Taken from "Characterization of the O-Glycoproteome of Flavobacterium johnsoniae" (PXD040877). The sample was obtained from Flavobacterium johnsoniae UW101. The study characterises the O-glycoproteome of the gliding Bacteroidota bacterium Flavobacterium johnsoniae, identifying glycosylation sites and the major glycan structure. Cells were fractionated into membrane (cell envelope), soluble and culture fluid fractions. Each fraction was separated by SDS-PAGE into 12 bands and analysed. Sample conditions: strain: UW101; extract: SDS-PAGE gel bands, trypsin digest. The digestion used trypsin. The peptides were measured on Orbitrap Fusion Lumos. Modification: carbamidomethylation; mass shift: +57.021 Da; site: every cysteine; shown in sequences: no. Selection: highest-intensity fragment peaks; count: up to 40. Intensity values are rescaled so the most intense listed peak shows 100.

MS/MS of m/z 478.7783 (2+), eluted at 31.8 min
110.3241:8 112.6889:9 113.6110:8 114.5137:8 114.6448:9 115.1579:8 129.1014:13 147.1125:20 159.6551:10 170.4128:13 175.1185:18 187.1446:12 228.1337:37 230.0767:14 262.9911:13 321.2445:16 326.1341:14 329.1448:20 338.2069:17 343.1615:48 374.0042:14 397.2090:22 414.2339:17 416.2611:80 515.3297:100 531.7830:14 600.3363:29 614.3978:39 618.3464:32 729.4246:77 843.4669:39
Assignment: LNDVVGLAR
Confidence: secure, 99%
Modifications: none
Formula: C41H73N13O13
Monoisotopic mass: 955.5451 Da
Share of listed intensity explained: 62%
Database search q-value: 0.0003
Precursor neutral mass: 955.542 Da
Order not fixed by the main ion series: G6-A8
Explained peaks: 175.1185 y1, 228.1337 b2, 230.0767 int. ND, 326.1341 b3-17, 329.1448 int. NDV, 343.1615 b3, 416.2611 y4, 515.3297 y5, 614.3978 y6, 729.4246 y7, 843.4669 y8